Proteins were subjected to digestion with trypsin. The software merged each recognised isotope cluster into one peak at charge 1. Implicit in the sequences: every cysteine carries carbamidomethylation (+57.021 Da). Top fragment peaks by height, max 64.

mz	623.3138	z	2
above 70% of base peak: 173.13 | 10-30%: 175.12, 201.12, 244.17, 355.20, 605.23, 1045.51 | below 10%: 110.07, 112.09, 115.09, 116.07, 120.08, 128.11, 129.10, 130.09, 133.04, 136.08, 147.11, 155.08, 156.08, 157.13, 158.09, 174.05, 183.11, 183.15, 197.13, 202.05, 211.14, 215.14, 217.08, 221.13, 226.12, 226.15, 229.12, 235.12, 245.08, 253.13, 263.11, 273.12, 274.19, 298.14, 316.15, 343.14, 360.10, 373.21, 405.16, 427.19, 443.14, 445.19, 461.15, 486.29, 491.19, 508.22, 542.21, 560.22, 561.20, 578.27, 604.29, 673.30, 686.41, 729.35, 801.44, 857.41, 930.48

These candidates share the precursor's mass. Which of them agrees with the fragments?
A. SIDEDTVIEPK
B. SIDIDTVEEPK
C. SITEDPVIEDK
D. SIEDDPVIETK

A, which is SIDEDTVIEPK.

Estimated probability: 0.99
Fragment annotation: {"173.13": "a2", "244.17": "y2", "201.12": "b2", "355.20": "y3-H2O", "1045.51": "y9", "147.11": "y1", "129.10": "y1-H2O", "542.21": "b5-H2O", "316.15": "b3", "461.15": "int DEDT", "245.08": "int DE", "217.08": "int DT", "486.29": "y4", "226.15": "y2-H2O", "560.22": "b5", "130.09": "y1-NH3", "373.21": "y3", "801.44": "y7", "686.41": "y6", "298.14": "b3-H2O", "360.10": "int DED", "427.19": "b4-H2O", "930.48": "y8", "229.12": "int ID", "445.19": "b4", "183.11": "b2-H2O"}